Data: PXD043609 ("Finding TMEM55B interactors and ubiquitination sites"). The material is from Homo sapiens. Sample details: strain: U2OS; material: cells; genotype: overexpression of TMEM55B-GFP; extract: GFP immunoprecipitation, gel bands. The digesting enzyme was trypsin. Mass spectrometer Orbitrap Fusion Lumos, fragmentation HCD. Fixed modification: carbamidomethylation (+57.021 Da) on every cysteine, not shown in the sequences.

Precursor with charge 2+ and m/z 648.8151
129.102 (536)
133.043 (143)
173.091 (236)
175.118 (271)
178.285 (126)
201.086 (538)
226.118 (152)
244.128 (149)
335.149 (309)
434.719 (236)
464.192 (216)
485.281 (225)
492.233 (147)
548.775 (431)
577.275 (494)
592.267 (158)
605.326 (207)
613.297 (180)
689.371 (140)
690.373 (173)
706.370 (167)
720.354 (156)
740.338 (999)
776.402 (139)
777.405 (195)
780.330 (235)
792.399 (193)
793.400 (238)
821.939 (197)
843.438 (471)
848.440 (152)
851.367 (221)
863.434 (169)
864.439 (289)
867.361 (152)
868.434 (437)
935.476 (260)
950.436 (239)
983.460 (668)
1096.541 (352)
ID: AELDKYLECR
Posterior probability: 0.99
Mods: only the fixed ones | Calculated monoisotopic mass: 1295.6180 Da | Cleavages seen: 9 of 9 | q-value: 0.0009 | Protein: Protein phosphatase 1A (PPM1A, P35813) | Residues: 306-315 | Protein's organism: Homo sapiens | Order taken from the database: none
Matched peaks: 133.043 = immonium C(cam) | 173.091 = a2 | 175.118 = y1 | 201.086 = b2 | 244.128 = int(DK) | 335.149 = y2 | 434.719 = y6²⁺ | 464.192 = y3 | 492.233 = y7²⁺ | 548.775 = y8²⁺ | 577.275 = y4 | 613.297 = y9²⁺ | 720.354 = b6 | 740.338 = y5 | 868.434 = y6 | 983.460 = y7 | 1096.541 = y8